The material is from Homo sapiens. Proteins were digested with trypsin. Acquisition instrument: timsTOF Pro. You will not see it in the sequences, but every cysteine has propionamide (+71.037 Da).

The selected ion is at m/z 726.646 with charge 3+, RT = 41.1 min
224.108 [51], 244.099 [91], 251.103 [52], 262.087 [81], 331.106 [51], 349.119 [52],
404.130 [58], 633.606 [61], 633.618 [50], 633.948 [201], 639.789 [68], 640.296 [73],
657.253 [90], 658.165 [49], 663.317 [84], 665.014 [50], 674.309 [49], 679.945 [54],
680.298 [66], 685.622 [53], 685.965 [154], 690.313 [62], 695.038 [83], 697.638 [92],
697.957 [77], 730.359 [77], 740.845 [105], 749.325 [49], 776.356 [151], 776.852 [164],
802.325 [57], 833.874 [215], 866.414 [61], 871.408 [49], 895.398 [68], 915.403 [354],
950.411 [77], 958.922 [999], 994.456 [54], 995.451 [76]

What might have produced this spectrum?
  SCSYDATTHFETTCNDIK, 0.99

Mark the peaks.
y_5 663.317, y_8 994.456, y_10(2+) 639.789, y_11(2+) 690.313, y_12(2+) 740.845, y_13(2+) 776.356, y_14(2+) 833.874, y_15(2+) 915.403, y_16(2+) 958.922, y_17(3+) 697.638, b_2 262.087, b_3 349.119, b_11(2+) 657.253, y_16-NH3(2+) 950.411, b_3-H2O 331.106, int SY 251.103, y_10(2+) M+1 640.296, y_13(2+) M+1 776.852